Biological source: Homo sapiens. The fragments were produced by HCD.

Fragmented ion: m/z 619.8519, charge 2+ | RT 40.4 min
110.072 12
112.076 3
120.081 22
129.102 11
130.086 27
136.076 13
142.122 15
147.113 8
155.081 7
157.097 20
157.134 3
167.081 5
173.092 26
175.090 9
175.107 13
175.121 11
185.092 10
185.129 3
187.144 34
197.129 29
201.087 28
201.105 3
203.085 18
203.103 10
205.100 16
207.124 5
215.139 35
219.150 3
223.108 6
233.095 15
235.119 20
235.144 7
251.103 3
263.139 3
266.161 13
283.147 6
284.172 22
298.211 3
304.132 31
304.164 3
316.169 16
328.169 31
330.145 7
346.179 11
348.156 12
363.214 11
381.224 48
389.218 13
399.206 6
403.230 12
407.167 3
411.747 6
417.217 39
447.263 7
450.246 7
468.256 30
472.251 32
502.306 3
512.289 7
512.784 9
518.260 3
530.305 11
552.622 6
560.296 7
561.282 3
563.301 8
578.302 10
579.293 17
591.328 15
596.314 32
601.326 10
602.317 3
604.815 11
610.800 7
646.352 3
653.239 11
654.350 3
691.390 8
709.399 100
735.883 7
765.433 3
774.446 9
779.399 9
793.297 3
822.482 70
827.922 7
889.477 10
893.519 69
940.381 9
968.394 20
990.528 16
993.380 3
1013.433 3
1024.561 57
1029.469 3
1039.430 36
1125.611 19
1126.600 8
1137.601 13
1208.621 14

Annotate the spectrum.
mz,ion
147.11,y1
284.17,y2
381.22,y3
468.26,y4
596.31,y5
709.40,y6
822.48,y7
411.75,y7(2+)
893.52,y8
447.26,y8(2+)
1024.56,y9
512.78,y9(2+)
1125.61,y10
215.14,b2
346.18,b3
417.22,b4
530.31,b5
129.10,y1-H2O
130.09,y1-NH3
266.16,y2-H2O
363.21,y3-H2O
450.25,y4-H2O
578.30,y5-H2O
579.29,y5-NH3
691.39,y6-H2O
403.23,y7-NH3(2+)
197.13,b2-H2O
328.17,b3-H2O
399.21,b4-H2O
512.29,b5-H2O
187.14,a2
389.22,a4
502.31,a5
157.10,SP-CO internal
157.13,AI-CO internal
167.08,SP-H2O internal
175.09,MA-CO internal
185.09,SP internal
185.13,AI internal
203.09,MA internal
205.10,TM-CO internal
207.12,PH-CO internal
233.10,TM internal
235.12,PH internal
298.21,AIL internal
304.13,TMA internal
316.17,MAI internal
110.07,imm. H

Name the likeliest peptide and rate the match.
1) ITMAILQSPHK, 99%

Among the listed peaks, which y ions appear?
y1, y2, y3, y4, y5, y6, y7, y8, y9 and y10.

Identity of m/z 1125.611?
Assignment for m/z 1125.611: y10, i.e. the last 10 residues (TMAILQSPHK), charge 1+.